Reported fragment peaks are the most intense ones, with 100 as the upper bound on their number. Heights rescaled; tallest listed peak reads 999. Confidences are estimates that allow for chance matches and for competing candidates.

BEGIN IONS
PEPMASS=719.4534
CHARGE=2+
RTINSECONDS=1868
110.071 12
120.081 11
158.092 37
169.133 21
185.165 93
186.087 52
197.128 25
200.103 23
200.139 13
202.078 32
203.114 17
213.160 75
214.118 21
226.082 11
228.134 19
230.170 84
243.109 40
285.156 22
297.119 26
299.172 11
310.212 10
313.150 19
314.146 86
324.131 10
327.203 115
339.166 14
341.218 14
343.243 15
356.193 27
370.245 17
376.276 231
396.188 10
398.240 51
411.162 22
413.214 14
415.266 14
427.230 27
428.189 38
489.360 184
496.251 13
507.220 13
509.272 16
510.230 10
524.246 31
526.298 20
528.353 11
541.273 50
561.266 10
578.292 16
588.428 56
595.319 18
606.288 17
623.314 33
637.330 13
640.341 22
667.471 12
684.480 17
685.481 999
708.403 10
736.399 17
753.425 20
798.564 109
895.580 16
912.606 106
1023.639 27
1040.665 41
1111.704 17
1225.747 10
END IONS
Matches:
1. LVNAQNLPVIK[TMT6plex] (confidence 99%)
Chemical formula: C63[13C]4H117N16[15N]O17 | Neutral mass: 1436.892 Da
Ions assigned: {"376.276": "y1+", "489.360": "y2+", "588.428": "y3+", "685.481": "y4+", "798.564": "y5+", "912.606": "y6+", "1040.665": "y7+", "1111.704": "y8+", "1225.747": "y9+", "213.160": "b2+", "327.203": "b3+", "398.240": "b4+", "526.298": "b5+", "640.341": "b6+", "753.425": "b7+", "667.471": "y4-H2O+", "895.580": "y6-NH3+", "1023.639": "y7-NH3+", "509.272": "b5-NH3+", "623.314": "b6-NH3+", "736.399": "b7-NH3+", "185.165": "a2+", "370.245": "a4+", "158.092": "internal-NA-CO", "169.133": "internal-PV-CO", "186.087": "internal-NA", "197.128": "internal-PV", "200.103": "internal-AQ", "200.139": "internal-NL-CO", "214.118": "internal-VN", "228.134": "internal-NL", "243.109": "internal-QN", "285.156": "internal-VNA", "310.212": "internal-LPV", "314.146": "internal-NAQ", "356.193": "internal-QNL", "413.214": "internal-VNAQ", "427.230": "internal-AQNL", "428.189": "internal-NAQN", "230.170": "whole tag"}

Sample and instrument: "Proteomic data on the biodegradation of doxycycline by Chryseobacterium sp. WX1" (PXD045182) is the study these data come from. The sample was taken from Chryseobacterium sp. P567. The sample: strain: WX1; material: cells; time: 24 h; medium: doxycycline degradation medium. The proteins were cleaved with trypsin. Fragmentation by HCD; spectra measured on Orbitrap Exploris 480.